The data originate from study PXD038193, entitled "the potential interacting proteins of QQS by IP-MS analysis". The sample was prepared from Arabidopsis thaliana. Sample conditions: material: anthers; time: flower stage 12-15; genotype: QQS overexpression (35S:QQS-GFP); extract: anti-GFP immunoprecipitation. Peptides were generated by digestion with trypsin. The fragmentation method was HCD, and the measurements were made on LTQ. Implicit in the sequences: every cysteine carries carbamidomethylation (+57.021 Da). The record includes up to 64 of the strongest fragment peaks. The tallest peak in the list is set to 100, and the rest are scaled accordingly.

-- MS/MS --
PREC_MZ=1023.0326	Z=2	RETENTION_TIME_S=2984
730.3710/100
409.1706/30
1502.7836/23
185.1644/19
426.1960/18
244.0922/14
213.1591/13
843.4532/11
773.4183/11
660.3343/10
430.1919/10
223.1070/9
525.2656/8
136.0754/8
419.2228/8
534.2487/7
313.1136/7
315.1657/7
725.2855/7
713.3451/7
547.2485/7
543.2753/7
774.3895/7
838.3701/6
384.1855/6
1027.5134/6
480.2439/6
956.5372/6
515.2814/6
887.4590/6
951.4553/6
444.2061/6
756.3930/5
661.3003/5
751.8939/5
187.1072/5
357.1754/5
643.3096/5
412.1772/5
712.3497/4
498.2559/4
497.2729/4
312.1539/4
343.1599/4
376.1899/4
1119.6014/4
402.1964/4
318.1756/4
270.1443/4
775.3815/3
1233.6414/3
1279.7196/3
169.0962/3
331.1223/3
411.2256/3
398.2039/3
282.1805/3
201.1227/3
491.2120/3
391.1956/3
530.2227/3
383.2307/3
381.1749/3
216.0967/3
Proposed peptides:
1. GADVSLPATNYLIPVDTNGK, 99%
Modified residues: none
Formula: C90H145N23O31
Calculated mass: 2044.0477 Da
Mass error: +1.4 ppm
Explained intensity: 60%
Cleavages seen: 12 of 19
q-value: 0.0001
Observed mass: 2044.051 Da
Order not fixed by the main ion series: G1-D3, P7-T9, P14-V15, N18-K20
Peak annotations: 318.1756 (y3) | 419.2228 (y4) | 534.2487 (y5) | 730.3710 (y7) | 843.4532 (y8) | 956.5372 (y9) | 1119.6014 (y10) | 1233.6414 (y11) | 1502.7836 (y14) | 751.8939 (y14^2) | 244.0922 (b3) | 343.1599 (b4) | 430.1919 (b5) | 543.2753 (b6) | 187.1072 (y2-17) | 402.1964 (y4-17) | 713.3451 (y7-17) | 412.1772 (b5-18) | 525.2656 (b6-18) | 216.0967 (a3) | 315.1657 (a4) | 515.2814 (a6) | 169.0962 (internal PA) | 201.1227 (internal SL) | 270.1443 (internal PAT) | 282.1805 (internal LPA) | 312.1539 (internal PVD) | 313.1136 (internal DTN-18) | 331.1223 (internal DTN) | 383.2307 (internal LPAT) | 384.1855 (internal PATN) | 391.1956 (internal NYL) | 547.2485 (internal PATNY) | 660.3343 (internal PATNYL) | 136.0754 (immonium Y)